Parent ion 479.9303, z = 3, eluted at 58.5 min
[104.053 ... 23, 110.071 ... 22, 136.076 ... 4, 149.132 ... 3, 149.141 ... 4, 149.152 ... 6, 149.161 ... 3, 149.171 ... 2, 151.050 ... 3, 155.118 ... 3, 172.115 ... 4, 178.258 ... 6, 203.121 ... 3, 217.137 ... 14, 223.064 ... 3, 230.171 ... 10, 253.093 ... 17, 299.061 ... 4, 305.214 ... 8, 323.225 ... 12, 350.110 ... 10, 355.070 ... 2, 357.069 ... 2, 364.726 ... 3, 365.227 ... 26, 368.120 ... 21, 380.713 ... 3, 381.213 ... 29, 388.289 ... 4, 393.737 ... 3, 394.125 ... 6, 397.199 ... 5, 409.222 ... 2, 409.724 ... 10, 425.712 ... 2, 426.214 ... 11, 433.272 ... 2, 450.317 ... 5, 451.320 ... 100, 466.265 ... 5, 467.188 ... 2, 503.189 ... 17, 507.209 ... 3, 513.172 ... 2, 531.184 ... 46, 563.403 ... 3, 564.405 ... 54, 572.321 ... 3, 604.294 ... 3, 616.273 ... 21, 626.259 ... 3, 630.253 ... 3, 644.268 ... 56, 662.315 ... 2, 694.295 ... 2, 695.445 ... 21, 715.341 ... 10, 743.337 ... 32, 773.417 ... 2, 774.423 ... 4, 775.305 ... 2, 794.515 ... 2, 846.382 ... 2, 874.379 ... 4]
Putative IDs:
1) HDDYLVMLK[TMTpro] | 99%
Modifications: a TMTpro tag on K9
Molecular formula: C59[13C]7H105N13[15N]2O18S
Theoretical neutral mass: 1436.7658 Da
Precursor mass error: +2.3 ppm
Share of listed intensity explained: 69%
Bonds covered: 7 of 8
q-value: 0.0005
Protein's organism: Mus musculus
Order not shown by the fragments: H1-D2
Matched peaks:
ion	m/z
y1	451.320
y2	564.405
y3	695.445
y4	794.515
b2	253.093
b3	368.120
b4	531.184
b5	644.268
b6	743.337
b7	874.379
b3-H2O	350.110
b4-H2O	513.172
b5-H2O	626.259
a4	503.189
a5	616.273
a6	715.341
a7	846.382
internal-DDY	394.125
internal-DDYL	507.209
immonium M	104.053
immonium H	110.071
immonium Y	136.076
cleaved tag	305.214

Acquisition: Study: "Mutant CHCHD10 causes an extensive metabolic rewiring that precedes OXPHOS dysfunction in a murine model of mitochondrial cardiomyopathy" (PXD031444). The sample derives from Mus musculus. The sample: material: heart. The digestion used trypsin. The spectra come from Orbitrap Fusion Lumos, and fragmentation was by HCD.